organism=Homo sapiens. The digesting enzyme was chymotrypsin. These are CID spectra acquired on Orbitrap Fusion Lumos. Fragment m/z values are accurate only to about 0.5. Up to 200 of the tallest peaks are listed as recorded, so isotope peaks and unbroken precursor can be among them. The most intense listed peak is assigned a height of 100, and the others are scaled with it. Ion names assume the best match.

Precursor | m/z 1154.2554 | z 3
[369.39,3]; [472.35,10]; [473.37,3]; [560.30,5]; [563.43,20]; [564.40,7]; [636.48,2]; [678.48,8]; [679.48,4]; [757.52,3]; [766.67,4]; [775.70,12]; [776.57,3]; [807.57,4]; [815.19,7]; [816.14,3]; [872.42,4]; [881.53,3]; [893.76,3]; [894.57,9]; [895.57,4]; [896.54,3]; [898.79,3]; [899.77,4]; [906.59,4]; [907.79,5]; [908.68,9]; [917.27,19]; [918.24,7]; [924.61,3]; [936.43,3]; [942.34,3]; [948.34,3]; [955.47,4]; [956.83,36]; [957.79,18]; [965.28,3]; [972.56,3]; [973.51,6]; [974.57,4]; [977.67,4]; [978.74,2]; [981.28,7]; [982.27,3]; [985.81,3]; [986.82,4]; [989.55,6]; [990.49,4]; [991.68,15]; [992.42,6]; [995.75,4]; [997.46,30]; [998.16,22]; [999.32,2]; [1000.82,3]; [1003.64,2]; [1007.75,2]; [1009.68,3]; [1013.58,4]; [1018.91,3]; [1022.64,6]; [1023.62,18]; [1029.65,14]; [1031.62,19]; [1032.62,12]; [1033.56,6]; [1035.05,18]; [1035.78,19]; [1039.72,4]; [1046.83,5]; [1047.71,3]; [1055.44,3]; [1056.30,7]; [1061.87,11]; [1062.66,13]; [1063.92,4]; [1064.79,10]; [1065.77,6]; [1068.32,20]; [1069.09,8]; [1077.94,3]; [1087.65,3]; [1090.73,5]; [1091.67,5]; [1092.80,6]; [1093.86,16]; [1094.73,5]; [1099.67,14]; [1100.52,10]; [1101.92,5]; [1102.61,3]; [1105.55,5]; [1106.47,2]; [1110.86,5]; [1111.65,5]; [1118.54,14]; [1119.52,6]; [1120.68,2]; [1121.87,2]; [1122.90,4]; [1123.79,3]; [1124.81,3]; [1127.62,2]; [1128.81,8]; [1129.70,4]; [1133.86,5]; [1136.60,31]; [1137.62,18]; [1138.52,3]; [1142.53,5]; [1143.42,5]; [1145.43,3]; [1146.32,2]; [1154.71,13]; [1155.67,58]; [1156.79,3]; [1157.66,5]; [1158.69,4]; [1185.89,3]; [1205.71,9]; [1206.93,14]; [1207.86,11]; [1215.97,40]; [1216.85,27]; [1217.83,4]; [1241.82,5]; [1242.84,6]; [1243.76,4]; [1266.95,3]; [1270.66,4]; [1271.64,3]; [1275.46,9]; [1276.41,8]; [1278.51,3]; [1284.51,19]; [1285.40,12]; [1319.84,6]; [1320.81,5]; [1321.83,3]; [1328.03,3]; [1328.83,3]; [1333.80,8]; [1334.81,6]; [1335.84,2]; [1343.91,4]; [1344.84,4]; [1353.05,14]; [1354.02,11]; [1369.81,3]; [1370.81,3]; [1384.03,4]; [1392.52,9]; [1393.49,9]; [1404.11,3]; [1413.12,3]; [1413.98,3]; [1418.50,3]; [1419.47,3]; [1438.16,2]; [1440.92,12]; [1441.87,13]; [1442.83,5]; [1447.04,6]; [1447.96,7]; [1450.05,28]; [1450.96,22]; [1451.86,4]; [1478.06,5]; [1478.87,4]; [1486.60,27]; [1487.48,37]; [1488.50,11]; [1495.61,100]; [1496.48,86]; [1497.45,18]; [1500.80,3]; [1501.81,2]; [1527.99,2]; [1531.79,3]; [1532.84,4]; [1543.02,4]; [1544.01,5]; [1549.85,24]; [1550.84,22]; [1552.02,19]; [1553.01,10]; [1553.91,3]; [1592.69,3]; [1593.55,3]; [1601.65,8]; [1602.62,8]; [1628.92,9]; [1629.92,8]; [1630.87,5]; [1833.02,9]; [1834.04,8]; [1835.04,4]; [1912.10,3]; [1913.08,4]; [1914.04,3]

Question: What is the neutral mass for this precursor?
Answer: That works out to 3459.744 Da: (m/z − 1.00728) × 3.

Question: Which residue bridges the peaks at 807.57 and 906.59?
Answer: Spacing 99.02 -> valine (V), residue mass 99.07.

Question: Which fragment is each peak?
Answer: y4 563.43, y5 +D 678.48, y6 +E 807.57, y7 +V 906.59, y8 +A 977.67, y9 +N 1091.67, y10 +N 1205.71, y11 +K 1333.80, y13 +SE 1549.85, y13²⁺ 775.70, y16 +PAD 1833.02, y16²⁺ 917.27, y21²⁺ 1215.97, y22²⁺ +H 1284.51, y23²⁺ +H 1353.05, y26²⁺ +PGM 1495.61, y26³⁺ 997.46, y27³⁺ +L 1035.05, y28³⁺ +V 1068.32, b4 472.35, b7 +PGM 757.52, b8 +H 894.57, b9 +H 1031.62, b11 +PI 1241.82, b12 +Q 1369.81, b13 +M 1500.80, b14 +K 1628.92, b17 +PAD 1912.10, b17²⁺ 956.83, b19²⁺ +SE 1064.79, b25²⁺ 1392.52, b26²⁺ +D 1450.05, b29³⁺ +RKL 1099.67, b26-H2O²⁺ 1440.92, b4 13C 473.37, y4 13C 564.40, y5 13C 679.48, b8 13C 895.57, y8 13C 978.74, b9 13C 1032.62, y11 13C 1334.81, b12 13C 1370.81, b13 13C 1501.81, y13 13C 1550.84, b14 13C 1629.92, y16 13C 1834.04, b17 13C 1913.08

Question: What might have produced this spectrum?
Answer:
1. MKVLPGMHHPIQMKPADSEKNNAVEDRKLF (confidence 99%)